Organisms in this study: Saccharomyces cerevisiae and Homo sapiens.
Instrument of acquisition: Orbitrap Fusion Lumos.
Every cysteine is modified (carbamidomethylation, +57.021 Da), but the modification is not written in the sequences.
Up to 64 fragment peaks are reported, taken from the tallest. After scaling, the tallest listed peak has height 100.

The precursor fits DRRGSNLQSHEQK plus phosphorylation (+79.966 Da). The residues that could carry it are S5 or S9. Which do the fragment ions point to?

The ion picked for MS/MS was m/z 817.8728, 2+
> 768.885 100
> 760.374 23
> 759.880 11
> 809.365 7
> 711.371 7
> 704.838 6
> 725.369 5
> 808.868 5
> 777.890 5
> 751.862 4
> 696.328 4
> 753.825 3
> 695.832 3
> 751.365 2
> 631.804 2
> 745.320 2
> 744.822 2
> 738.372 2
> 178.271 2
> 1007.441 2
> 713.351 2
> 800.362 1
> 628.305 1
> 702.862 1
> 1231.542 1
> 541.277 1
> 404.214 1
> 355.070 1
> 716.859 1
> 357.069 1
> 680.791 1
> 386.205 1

So it is S5: DRRGS[+79.9663]NLQSHEQK. Placement on S5 fits y5 at 628.305 and b8 at 1007.441; placement on S9 does not.

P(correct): 95%
Marked peaks: 768.885 (prec-H3PO4^2), 809.365 (prec-NH3^2), 711.371 (y12-H3PO4^2), 808.868 (prec-H2O^2), 696.328 (b12-H3PO4^2 M+1), 695.832 (b12-H3PO4^2), 631.804 (b11-H3PO4^2), 745.320 (b12^2 M+1), 744.822 (b12^2), 1007.441 (b8), 628.305 (y5), 1231.542 (b10), 541.277 (y4), 404.214 (y3), 680.791 (b11^2), 386.205 (y3-H2O)